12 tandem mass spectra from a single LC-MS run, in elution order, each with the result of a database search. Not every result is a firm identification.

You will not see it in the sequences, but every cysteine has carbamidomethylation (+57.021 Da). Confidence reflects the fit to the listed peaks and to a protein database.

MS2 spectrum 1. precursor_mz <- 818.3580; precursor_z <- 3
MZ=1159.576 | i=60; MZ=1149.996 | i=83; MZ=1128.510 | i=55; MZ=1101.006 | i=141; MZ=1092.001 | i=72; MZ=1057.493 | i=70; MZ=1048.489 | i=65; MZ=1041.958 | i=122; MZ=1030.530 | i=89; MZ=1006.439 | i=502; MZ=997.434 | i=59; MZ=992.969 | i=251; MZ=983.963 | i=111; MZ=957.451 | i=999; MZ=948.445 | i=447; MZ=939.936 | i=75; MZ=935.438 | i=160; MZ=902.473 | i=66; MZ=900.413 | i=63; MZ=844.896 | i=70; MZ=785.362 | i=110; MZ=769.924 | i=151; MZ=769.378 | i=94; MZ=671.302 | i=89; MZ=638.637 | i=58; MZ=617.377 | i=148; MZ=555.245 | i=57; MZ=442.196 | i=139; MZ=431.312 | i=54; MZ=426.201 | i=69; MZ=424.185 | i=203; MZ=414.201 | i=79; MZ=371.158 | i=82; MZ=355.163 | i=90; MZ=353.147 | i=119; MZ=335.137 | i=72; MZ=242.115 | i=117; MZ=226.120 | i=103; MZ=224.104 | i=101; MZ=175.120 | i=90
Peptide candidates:
#1 GPSEAPQEAEAEEGATS[Phospho]DGEKKR, 70%
#2 GPSEAPQEAEAEEGAT[Phospho]SDGEKKR, 30%
Too few site-determining ions to place the modification firmly.
From protein: A-kinase anchor protein 12 (Akap12, Q9WTQ5)
Taxon: Mus musculus
Peak assignments (best match): y18-H3PO4²⁺ = 957.451, y18²⁺ = 1006.439, y19-H3PO4²⁺ = 992.969, b5-H2O = 424.185, y5 = 617.377, y21-H3PO4²⁺ = 1101.006, b5 = 442.196, y19²⁺ = 1041.958, b4-H2O = 353.147, b3 = 242.115, internal-PQ = 226.120, b3-H2O = 224.104, y1 = 175.120, internal-PQE = 355.163, y10-H3PO4 = 1030.530, y21²⁺ = 1149.996, b4 = 371.158, a5 = 414.201, y20-H3PO4²⁺ = 1057.493, y16-H3PO4²⁺ = 844.896, internal-EAPQ = 426.201, y8-H3PO4 = 902.473, y11-H3PO4 = 1159.576, y18-H2O²⁺ = 997.434, internal-PQEAE = 555.245, y10 = 1128.510, y3 = 431.312

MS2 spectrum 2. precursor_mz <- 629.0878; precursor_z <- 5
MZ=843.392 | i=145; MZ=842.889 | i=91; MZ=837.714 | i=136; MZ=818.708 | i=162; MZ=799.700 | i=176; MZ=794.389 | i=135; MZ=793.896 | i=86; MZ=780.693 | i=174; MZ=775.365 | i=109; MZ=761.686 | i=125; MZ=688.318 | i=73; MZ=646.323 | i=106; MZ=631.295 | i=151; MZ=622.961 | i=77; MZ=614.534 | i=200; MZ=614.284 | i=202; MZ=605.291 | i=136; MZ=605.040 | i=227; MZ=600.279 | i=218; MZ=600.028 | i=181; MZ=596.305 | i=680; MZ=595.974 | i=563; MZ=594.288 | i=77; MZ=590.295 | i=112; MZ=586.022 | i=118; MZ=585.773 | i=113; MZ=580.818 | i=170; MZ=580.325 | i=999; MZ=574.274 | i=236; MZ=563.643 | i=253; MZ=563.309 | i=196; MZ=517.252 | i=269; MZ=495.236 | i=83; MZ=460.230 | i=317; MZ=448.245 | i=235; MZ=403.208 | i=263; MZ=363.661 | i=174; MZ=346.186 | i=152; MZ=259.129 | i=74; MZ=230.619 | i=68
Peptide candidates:
#1 RAHT[Phospho]PTPGIYMGRPTHSGGGGGGGGGGGGGGGGGGR, 45%
#2 RAHTPT[Phospho]PGIYMGRPTHSGGGGGGGGGGGGGGGGGGR, 30%
#3 RAHTPTPGIYMGRPTHS[Phospho]GGGGGGGGGGGGGGGGGGR, 10%
Too few site-determining ions to place the modification firmly.
From protein: Transformer-2 protein homolog alpha (Tra2a, E9QP00)
Taxon: Mus musculus
Peak assignments (best match): y6 = 460.230, y7 = 517.252, y5 = 403.208, y8 = 574.274, b4-H3PO4 = 448.245, b25³⁺ = 799.700, b24³⁺ = 780.693, b6-H2O²⁺ = 363.661, b26³⁺ = 818.708, y4 = 346.186, y9 = 631.295, b27³⁺ = 837.714, b23³⁺ = 761.686, y7²⁺ = 259.129, y10 = 688.318, y6²⁺ = 230.619

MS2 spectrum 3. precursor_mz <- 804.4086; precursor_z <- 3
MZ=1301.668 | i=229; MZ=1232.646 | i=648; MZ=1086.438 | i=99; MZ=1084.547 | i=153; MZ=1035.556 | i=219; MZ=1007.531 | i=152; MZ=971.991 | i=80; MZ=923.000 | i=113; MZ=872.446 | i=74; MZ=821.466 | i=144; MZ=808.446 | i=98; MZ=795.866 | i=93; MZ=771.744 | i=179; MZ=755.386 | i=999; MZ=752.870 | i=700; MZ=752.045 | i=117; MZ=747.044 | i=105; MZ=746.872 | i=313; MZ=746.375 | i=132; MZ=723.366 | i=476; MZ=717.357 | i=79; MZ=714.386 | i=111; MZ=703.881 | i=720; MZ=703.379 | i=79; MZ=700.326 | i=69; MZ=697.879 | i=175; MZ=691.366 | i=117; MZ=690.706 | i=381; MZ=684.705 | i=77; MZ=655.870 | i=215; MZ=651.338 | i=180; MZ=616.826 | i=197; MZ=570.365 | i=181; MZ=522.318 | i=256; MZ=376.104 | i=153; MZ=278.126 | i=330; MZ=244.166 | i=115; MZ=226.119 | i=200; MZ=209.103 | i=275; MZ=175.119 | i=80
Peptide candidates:
#1 ATAPQTQHVS[Phospho]PMRQVEPPTKK, 90%
Mods: phosphorylation on S10
Explained intensity: 23%
Bonds covered: 5 of 20
From protein: Elongation factor 1-delta (Eef1d, P57776)
Taxon: Mus musculus
Order not shown by the fragments: A1-T2, P4-Q5, T6-S10, P11-E16, P17-K21
Peak assignments: y18³⁺ = 723.366, y18-H3PO4²⁺ = 1035.556, y11²⁺ = 655.870, b3-H2O = 226.119, y5 = 570.365, p-H3PO4³⁺ = 771.744, y18²⁺ = 1084.547, y16-H3PO4²⁺ = 923.000, y19³⁺ = 747.044, y14-H3PO4²⁺ = 808.446, y16²⁺ = 971.991, b16-H3PO4²⁺ = 872.446

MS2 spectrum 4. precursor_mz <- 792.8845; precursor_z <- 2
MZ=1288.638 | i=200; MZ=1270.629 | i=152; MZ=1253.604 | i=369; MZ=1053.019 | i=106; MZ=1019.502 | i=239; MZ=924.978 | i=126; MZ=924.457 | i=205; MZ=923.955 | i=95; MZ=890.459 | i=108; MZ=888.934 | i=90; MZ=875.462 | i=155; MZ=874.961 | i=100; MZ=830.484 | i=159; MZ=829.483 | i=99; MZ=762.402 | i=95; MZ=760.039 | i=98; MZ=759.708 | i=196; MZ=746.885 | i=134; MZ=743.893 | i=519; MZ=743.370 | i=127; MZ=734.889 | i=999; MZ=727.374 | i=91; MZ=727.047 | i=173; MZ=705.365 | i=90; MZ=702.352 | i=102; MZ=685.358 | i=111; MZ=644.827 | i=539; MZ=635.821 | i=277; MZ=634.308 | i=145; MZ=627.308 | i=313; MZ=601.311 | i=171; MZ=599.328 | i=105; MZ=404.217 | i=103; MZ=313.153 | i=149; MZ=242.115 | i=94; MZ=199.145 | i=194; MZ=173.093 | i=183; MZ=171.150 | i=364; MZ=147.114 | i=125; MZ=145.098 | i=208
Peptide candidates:
#1 VVSS[Phospho]IEQKTEGAEK, 85%
#2 VVS[Phospho]SIEQKTEGAEK, 10%
Too few site-determining ions to place the modification firmly.
Mods: phosphorylation on S4
Explained intensity: 35%
Bonds covered: 7 of 13
Order not shown by the fragments: S3-I5, T9-E10, G11-E13
Peak assignments (best match): y12-H3PO4²⁺ = 644.827, p-H3PO4²⁺ = 743.893, a2 = 171.150, y9 = 1019.502, y12-H3PO4 = 1288.638, b2 = 199.145, y11-H3PO4²⁺ = 601.311, y6 = 634.308, y1 = 147.114, y8 = 890.459, y4 = 404.217, y7 = 762.402

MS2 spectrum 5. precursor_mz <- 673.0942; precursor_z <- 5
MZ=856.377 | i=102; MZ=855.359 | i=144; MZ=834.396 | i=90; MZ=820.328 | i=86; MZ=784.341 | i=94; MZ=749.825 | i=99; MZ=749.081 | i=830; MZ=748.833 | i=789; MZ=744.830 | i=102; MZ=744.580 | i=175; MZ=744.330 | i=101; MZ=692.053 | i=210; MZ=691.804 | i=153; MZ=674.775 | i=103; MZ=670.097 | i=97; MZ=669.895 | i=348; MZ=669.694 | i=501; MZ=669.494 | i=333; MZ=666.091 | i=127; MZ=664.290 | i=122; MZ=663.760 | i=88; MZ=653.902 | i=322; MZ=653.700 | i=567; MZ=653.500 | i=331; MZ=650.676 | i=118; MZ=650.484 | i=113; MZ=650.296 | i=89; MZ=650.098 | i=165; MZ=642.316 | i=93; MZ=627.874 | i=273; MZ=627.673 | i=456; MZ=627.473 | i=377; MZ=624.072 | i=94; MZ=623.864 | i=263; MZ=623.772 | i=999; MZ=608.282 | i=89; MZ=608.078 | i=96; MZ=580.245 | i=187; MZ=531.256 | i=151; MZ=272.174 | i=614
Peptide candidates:
#1 LDHELSLDRESEAGTGSSEHEDGEREGS[Phospho]PR, 45%
Peak assignments: y2 = 272.174, p-H3PO4⁵⁺ iso1 = 653.700, p-NH3⁵⁺ = 669.694, p-NH3⁵⁺ iso1 = 669.895, p-H2O⁵⁺ = 669.494, p-H3PO4⁵⁺ = 653.500, p-H3PO4⁵⁺ iso2 = 653.902, y11²⁺ = 674.775, y16-H3PO4²⁺ = 856.377, p-NH3⁵⁺ iso2 = 670.097

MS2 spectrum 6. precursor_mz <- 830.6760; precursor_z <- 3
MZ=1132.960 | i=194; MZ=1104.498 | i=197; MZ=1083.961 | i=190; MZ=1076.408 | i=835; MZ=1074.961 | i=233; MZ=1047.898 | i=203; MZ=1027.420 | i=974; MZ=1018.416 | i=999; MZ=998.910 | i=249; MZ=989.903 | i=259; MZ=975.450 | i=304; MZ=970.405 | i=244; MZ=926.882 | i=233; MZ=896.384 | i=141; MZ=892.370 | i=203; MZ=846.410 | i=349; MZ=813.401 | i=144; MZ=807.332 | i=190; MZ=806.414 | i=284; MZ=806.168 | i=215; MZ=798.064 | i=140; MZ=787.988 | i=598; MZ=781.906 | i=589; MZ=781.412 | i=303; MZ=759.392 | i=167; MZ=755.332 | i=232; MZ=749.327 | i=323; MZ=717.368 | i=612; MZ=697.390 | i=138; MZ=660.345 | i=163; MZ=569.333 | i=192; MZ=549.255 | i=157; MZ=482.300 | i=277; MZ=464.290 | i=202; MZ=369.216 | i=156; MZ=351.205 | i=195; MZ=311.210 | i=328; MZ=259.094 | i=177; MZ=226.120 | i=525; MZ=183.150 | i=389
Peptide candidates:
#1 AGPLGGSS[Phospho]YEEEEEEEGGGGGERK, 85%
#2 AGPLGGS[Phospho]SYEEEEEEEGGGGGERK, 5%
Too few site-determining ions to place the modification firmly.
Mods: phosphorylation on S8
Explained intensity: 50%
Bonds covered: 10 of 23
From protein: Nectin-1 (Nectin1, Q9JKF6)
Taxon: Mus musculus
Order not shown by the fragments: A1-G2, G6-S8, Y9-E13, G18-K24
Peak assignments (best match): y20-H3PO4²⁺ = 1027.420, y20²⁺ = 1076.408, y8 = 717.368, y22³⁺ = 787.988, b3 = 226.120, y9 = 846.410, y10 = 975.450, y19-H3PO4²⁺ = 998.910, y18-H3PO4²⁺ = 970.405, y17-H3PO4²⁺ = 926.882, y16²⁺ = 892.370, y19²⁺ = 1047.898, y11 = 1104.498, y21²⁺ = 1132.960, y21-H3PO4²⁺ = 1083.961, internal-EE = 259.094, y7 = 660.345

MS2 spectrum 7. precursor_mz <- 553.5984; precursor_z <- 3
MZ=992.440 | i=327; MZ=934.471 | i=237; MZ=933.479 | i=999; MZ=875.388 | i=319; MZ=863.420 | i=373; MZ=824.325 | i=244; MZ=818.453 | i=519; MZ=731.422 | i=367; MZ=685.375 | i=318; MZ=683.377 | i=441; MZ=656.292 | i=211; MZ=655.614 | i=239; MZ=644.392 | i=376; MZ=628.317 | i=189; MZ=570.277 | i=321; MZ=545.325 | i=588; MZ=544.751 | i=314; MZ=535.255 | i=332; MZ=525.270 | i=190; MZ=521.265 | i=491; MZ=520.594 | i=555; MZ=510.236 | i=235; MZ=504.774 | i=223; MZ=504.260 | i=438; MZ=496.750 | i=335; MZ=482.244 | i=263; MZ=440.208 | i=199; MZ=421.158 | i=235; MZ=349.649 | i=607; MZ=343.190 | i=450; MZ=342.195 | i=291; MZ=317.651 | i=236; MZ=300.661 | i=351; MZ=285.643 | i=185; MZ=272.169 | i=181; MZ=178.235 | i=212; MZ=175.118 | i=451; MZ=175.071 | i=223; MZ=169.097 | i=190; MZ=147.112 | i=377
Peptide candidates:
#1 M[Oxidation]SKS[Phospho]PVDSSVLEGVK, 65%
#2 M[Oxidation]S[Phospho]KSPVDSSVLEGVK, 20%
Too few site-determining ions to place the modification firmly.
From protein: PEX5-related protein (Pex5l, Q8C437)
Taxon: Mus musculus
Peak assignments (best match): y9 = 933.479, y5 = 545.325, y8 = 818.453, y1 = 147.112, y6 = 644.392, y7 = 731.422, b7²⁺ = 421.158, b6-H3PO4 = 628.317

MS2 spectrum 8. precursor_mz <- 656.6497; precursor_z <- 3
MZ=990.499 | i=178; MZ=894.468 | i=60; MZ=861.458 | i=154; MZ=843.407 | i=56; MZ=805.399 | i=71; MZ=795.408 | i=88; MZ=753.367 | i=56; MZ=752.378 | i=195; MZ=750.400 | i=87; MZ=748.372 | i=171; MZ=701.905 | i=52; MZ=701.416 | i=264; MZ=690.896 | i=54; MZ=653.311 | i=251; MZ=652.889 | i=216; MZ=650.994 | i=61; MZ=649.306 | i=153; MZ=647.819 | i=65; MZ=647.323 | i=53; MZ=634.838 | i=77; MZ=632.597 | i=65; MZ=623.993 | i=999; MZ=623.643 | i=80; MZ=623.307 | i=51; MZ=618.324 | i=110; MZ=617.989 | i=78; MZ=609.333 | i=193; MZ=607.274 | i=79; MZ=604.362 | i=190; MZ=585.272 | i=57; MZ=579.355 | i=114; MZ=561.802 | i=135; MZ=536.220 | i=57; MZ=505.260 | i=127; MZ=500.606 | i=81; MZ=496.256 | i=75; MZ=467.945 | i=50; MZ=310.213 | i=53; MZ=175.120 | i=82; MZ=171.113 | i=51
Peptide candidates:
#1 NRT[Phospho]PSDVKELVLDNCK, 55%
#2 NRTPS[Phospho]DVKELVLDNCK, 35%
Too few site-determining ions to place the modification firmly.
From protein: Acidic leucine-rich nuclear phosphoprotein 32 family member A (Anp32a, O35381)
Taxon: Mus musculus
Peak assignments (best match): p-H3PO4³⁺ = 623.993, b6-H3PO4 = 653.311, b7-H3PO4 = 752.378, y10²⁺ = 609.333, y8 = 990.499, y6 = 748.372, y7 = 861.458, y5 = 649.306, b10-H3PO4²⁺ = 561.802, b9-H3PO4²⁺ = 505.260, y4 = 536.220

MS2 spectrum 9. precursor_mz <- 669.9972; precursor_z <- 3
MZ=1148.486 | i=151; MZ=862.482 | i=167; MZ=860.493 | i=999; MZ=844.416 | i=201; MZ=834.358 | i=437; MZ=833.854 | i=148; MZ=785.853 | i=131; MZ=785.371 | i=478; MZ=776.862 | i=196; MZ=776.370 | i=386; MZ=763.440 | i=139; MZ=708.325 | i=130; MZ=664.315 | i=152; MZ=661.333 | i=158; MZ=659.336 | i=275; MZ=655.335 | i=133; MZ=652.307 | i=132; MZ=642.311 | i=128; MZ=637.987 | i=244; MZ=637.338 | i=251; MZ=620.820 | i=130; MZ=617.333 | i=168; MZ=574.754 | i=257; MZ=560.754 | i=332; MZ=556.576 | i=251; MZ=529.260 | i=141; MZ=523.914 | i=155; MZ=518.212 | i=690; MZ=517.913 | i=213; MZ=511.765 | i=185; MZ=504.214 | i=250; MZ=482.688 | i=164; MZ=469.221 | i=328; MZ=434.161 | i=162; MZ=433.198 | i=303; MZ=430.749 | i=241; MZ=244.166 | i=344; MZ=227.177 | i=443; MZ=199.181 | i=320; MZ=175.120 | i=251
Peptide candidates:
#1 RYS[Phospho]DHAGPAIPSVVAYPK, 65%
#2 RY[Phospho]SDHAGPAIPSVVAYPK, 25%
Too few site-determining ions to place the modification firmly.
From protein: MAP/microtubule affinity-regulating kinase 3 (Mark3, Q03141)
Taxon: Mus musculus
Peak assignments (best match): y8 = 860.493, b9²⁺ = 518.212, y2 = 244.166, b9-H3PO4²⁺ = 469.221, b10²⁺ = 574.754, p-H3PO4³⁺ = 637.338, b4-H3PO4 = 504.214, y8²⁺ = 430.749, internal-PSVVAY = 617.333, b8²⁺ = 482.688, b7²⁺ = 434.161, p-NH3³⁺ = 664.315, b10 = 1148.486, y7 = 763.440

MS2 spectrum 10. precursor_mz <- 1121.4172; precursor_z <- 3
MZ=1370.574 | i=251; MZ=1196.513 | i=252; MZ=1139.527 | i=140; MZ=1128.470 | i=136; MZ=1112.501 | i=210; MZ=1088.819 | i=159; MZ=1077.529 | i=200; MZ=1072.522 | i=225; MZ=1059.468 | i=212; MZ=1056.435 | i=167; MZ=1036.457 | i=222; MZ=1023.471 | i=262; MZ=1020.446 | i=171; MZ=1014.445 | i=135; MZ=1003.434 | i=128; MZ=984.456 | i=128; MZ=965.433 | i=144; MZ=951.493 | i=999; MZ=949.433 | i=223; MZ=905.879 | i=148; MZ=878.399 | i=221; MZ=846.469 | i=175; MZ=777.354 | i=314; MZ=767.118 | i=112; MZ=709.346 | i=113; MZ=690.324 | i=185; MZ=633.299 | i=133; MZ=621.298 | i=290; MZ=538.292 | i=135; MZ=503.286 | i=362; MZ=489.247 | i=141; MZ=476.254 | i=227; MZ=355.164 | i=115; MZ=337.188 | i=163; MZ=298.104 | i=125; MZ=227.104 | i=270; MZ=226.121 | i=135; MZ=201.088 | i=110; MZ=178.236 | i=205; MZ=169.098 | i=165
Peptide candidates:
#1 [Acetyl]-ADS[Phospho]ASES[Phospho]DTDAAGGGPAAMQSSCSATSGGSGGGGGGK, 25%
#2 [Acetyl]-ADS[Phospho]AS[Phospho]ESDTDAAGGGPAAMQSSCSATSGGSGGGGGGK, 25%
#3 [Acetyl]-ADS[Phospho]ASESDT[Phospho]DAAGGGPAAMQSSCSATSGGSGGGGGGK, 15%
#4 [Acetyl]-ADSAS[Phospho]ES[Phospho]DTDAAGGGPAAMQSSCSATSGGSGGGGGGK, 10%
Too few site-determining ions to place the modification firmly.
Peak assignments (best match): y11 = 777.354, y15 = 1196.513, y17 = 1370.574, y13 = 949.433, y14 = 1036.457, y12 = 878.399, y10 = 690.324, y25²⁺ = 1020.446, y7 = 489.247, internal-GPA = 226.121, y9 = 633.299, b3-H3PO4 = 298.104, a2 = 201.088

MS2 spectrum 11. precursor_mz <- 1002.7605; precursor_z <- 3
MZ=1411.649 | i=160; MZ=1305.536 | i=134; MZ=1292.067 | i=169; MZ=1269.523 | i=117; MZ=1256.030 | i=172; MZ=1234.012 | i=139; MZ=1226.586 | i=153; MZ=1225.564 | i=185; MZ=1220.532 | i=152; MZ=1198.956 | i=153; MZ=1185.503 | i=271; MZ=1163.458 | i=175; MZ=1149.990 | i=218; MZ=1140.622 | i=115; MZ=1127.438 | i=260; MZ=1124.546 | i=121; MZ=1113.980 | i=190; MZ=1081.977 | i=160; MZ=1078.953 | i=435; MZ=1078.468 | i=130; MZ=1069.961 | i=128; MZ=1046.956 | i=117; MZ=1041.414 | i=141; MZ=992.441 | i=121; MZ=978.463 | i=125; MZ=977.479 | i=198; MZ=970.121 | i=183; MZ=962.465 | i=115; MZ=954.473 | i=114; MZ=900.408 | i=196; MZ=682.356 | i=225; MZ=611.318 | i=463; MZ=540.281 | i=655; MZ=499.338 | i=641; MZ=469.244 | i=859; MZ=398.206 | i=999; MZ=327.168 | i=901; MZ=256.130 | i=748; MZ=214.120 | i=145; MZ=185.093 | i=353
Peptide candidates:
#1 [Acetyl]-AAAAAAAAAAGDS[Phospho]DSWDADTFSM[Oxidation]EDPVRK, 90%
#2 [Acetyl]-AAAAAAAAAAGDSDS[Phospho]WDADTFSM[Oxidation]EDPVRK, 10%
Too few site-determining ions to place the modification firmly.
Mods: acetylation on the N-terminus, phosphorylation on S13 and oxidation on M23
Explained intensity: 68%
Bonds covered: 15 of 28
Order not shown by the fragments: A1-A2, G11-D12, S13-D14, S15-D17, A18-T20, S22-D25, P26-K29
Peak assignments (best match): b5 = 398.206, b4 = 327.168, b6 = 469.244, b3 = 256.130, b7 = 540.281, y4 = 499.338, b8 = 611.318, b2 = 185.093, y19²⁺ = 1127.438, b9 = 682.356, y8 = 977.479, y15²⁺ = 900.408, y20-H3PO4²⁺ = 1113.980, y12 = 1411.649, y23-H3PO4²⁺ = 1220.532, internal-AAA = 214.120, y17²⁺ = 1041.414, y9 = 1124.546, y23²⁺ = 1269.523

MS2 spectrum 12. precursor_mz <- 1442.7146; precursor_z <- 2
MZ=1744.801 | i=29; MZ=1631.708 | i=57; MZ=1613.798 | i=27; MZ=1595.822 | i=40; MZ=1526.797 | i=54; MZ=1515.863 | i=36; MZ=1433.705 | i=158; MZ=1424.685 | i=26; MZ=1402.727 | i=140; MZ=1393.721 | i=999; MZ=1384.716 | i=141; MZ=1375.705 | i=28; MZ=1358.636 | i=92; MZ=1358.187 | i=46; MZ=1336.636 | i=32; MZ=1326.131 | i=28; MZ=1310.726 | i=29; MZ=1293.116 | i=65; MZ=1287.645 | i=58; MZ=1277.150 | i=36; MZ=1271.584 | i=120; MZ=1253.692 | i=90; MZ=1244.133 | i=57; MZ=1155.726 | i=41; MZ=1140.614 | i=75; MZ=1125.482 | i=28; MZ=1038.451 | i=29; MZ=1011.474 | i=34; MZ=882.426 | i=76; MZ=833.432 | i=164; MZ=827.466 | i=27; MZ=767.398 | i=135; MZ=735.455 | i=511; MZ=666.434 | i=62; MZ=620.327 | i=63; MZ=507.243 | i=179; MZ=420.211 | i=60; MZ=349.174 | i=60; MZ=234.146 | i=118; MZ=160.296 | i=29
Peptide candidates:
#1 VLSPLRS[Phospho]PPLLGSESPYEDFLSADSK, 99%
Mods: phosphorylation on S7
Explained intensity: 83%
Bonds covered: 17 of 25
From protein: Microtubule-associated protein 1B (Map1b, P14873)
Taxon: Mus musculus
Order not shown by the fragments: V1-L2, P4-R6, P8-L10, S13-E14, P16-Y17, S25-K26
Peak assignments: p-H3PO4²⁺ = 1393.721, b7-H3PO4 = 735.455, y5 = 507.243, b7 = 833.432, p-H2O²⁺ = 1433.705, y7 = 767.398, y11 = 1271.584, y2 = 234.146, y8 = 882.426, b10 = 1140.614, y23²⁺ = 1293.116, y6 = 620.327, b6 = 666.434, y3 = 349.174, y4 = 420.211, y24-H3PO4²⁺ = 1287.645, y23-H3PO4²⁺ = 1244.133, y15 = 1631.708, b14 = 1526.797, b11-H3PO4 = 1155.726, b15-H2O = 1595.822, b15-H3PO4 = 1515.863, b24-H3PO4²⁺ = 1277.150, y9 = 1011.474, y24²⁺ = 1336.636, b12 = 1310.726, y16 = 1744.801, b24²⁺ = 1326.131

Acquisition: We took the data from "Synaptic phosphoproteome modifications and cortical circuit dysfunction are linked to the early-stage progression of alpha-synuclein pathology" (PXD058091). The origin of the sample is Mus musculus. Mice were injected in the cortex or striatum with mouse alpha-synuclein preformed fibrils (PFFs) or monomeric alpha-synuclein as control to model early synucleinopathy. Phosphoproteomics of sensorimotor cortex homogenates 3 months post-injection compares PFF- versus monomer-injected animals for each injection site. Sample details: strain: C57; material: sensorimotor cortex homogenate; treatment: alpha-synuclein preformed fibrils; time: 3 months post-injection; extract: phosphopeptide enrichment (PolyMAC). Enzymatic digestion was performed using trypsin. Note that the data were acquired on Orbitrap Fusion Lumos with HCD fragmentation.